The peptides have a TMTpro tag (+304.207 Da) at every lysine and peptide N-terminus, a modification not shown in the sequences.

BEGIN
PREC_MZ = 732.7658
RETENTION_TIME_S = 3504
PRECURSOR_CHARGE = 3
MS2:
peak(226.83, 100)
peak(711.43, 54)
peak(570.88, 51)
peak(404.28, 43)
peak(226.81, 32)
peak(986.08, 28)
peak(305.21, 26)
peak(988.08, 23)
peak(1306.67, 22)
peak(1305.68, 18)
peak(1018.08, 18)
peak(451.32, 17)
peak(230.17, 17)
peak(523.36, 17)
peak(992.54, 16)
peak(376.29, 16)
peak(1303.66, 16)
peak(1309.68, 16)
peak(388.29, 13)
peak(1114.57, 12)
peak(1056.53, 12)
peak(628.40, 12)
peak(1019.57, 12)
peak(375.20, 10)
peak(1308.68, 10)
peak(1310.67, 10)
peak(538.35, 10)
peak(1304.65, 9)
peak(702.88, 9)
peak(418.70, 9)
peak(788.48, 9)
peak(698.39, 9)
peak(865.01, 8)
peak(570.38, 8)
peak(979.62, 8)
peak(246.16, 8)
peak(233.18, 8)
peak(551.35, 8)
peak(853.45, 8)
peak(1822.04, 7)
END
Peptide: VFM[Oxidation]ATAN[Deamidated]GTVKK 99%
Elemental formula: C80[13C]21H169N17[15N]6O27S; Explained intensity: 38%; Bonds covered: 6 of 11; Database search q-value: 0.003; Neutral mass: 2195.276 Da; Residues the ladder does not order: A4-A6, G8-K11
Matched peaks: cleaved tag 305.21, a1 376.29, b1 404.28, y1 451.32, a2 523.36, b2 551.35, y5++ 570.88, y6++ 628.40, b3 698.39, parent-CH4SO+++ 711.43, b7-CH4SO 992.54, b7 1056.53

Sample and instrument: Proteolysis: trypsin. The measurements were made on Orbitrap Fusion Lumos.